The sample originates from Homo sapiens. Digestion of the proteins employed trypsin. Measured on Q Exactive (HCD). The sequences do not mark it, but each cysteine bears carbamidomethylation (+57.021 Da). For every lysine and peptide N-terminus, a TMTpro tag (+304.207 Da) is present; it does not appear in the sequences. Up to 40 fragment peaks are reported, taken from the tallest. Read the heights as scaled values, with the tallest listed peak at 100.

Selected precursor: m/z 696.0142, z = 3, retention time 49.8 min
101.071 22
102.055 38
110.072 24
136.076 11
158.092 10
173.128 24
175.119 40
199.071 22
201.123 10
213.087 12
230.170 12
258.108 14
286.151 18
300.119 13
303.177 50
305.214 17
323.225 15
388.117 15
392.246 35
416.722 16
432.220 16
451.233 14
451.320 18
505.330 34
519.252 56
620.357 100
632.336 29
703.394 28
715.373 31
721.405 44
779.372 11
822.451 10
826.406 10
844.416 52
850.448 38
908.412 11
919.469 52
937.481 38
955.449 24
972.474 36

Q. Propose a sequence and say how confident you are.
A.
* SLDTESLQEM[Oxidation]ISEQR: 99%

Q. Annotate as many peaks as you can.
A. 101.07 [imm Q] | 102.06 [imm E] | 158.09 [y1-NH3] | 173.13 [internal SL-CO] | 175.12 [y1] | 201.12 [internal SL] | 258.11 [internal QE] | 286.15 [y2-NH3] | 303.18 [y2] | 305.21 [intact tag] | 392.25 [b1] | 432.22 [y3] | 505.33 [b2] | 519.25 [y4] | 620.36 [b3] | 632.34 [y5] | 703.39 [b4-H2O] | 715.37 [y6-CH4SO] | 721.41 [b4] | 779.37 [y6] | 822.45 [a5] | 844.42 [y7-CH4SO] | 850.45 [b5] | 908.41 [y7] | 919.47 [b6-H2O] | 937.48 [b6] | 972.47 [y8-CH4SO]

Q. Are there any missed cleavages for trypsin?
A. None were missed.

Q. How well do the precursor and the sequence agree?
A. The error is -0.6 ppm, given a calculated m/z of 696.0146.